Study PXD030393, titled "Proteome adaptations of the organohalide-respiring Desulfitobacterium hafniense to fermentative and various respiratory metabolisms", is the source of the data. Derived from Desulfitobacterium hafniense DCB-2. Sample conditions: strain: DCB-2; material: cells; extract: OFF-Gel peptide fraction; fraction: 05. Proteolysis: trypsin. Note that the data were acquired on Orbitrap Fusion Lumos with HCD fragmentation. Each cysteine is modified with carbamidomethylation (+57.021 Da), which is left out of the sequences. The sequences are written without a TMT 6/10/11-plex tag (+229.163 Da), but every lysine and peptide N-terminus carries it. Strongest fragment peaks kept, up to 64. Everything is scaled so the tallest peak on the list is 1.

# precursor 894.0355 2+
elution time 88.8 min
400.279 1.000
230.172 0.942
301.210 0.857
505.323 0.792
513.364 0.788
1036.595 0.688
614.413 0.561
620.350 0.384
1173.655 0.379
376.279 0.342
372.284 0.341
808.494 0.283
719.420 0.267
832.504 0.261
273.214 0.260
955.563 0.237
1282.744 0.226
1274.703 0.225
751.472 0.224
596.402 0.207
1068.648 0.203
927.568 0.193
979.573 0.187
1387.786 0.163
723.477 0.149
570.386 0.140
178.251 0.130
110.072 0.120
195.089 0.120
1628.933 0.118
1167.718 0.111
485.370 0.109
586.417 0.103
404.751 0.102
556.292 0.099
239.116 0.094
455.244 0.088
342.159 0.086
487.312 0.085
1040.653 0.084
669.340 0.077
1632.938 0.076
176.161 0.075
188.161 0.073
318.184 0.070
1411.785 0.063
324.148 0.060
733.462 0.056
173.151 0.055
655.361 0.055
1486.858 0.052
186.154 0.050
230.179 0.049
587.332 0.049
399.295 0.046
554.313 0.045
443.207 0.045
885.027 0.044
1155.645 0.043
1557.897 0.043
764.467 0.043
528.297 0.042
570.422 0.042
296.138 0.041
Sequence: AVLTHGFLVDEK (prob. 99%)
Mods: only the fixed ones
Formula: C77[13C]8H137N17[15N]2O22
Error: +9.5 ppm
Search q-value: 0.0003
Taxon: Desulfitobacterium hafniense
Residues the ladder does not order: none
Fragment annotation:
* 110.072 = immonium H
* 195.089 = int HG
* 230.172 = tag ion
* 239.116 = int TH
* 273.214 = a1
* 296.138 = int THG
* 301.210 = b1
* 318.184 = int GFL
* 342.159 = int HGF
* 372.284 = a2
* 376.279 = y1
* 400.279 = b2
* 404.751 = b6^2
* 443.207 = int THGF
* 455.244 = int HGFL
* 485.370 = a3
* 487.312 = y2-H2O
* 505.323 = y2
* 513.364 = b3
* 586.417 = a4
* 587.332 = y8^2
* 596.402 = b4-H2O
* 614.413 = b4
* 620.350 = y3
* 719.420 = y4
* 723.477 = a5
* 733.462 = b5-H2O
* 751.472 = b5
* 808.494 = b6
* 832.504 = y5
* 885.027 = p-H2O^2
* 927.568 = a7
* 955.563 = b7
* 979.573 = y6
* 1036.595 = y7
* 1040.653 = a8
* 1068.648 = b8
* 1155.645 = y8-H2O
* 1167.718 = b9
* 1173.655 = y8
* 1274.703 = y9
* 1282.744 = b10
* 1387.786 = y10
* 1411.785 = b11
* 1486.858 = y11